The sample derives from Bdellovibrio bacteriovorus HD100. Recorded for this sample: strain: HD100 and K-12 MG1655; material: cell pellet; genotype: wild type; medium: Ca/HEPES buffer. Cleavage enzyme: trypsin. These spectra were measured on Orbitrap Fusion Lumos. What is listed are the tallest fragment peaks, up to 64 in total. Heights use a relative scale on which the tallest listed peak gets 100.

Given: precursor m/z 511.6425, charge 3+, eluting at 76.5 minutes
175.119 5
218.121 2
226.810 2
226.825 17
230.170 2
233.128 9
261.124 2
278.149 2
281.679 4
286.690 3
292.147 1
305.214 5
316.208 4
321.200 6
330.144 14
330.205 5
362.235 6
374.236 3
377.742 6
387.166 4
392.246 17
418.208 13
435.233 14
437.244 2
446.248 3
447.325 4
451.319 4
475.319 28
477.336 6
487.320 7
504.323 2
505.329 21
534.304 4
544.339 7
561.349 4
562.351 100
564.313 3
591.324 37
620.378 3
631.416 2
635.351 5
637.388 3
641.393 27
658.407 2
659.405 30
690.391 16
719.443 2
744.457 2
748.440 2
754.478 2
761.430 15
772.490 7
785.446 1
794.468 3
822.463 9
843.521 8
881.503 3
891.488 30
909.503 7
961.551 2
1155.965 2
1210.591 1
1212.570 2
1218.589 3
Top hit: [+304.2071]-GLPSLAVGVPYR - 99%
Calculated monoisotopic mass: 1531.9047 Da
Error: +0.6 ppm
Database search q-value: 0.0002
Taxon: Bdellovibrio bacteriovorus
Precursor neutral mass: 1531.906 Da
Interpreted peaks: 175.119 y1+; 218.121 y3++; 305.214 cleaved tag; 362.235 b1+; 418.208 y3-NH3+; 435.233 y3+; 447.325 a2+; 475.319 b2+; 534.304 y4+; 591.324 y5+; 641.393 b4-H2O+; 659.405 b4+; 690.391 y6+; 754.478 b5-H2O+; 761.430 y7+; 772.490 b5+; 843.521 b6+; 961.551 y9+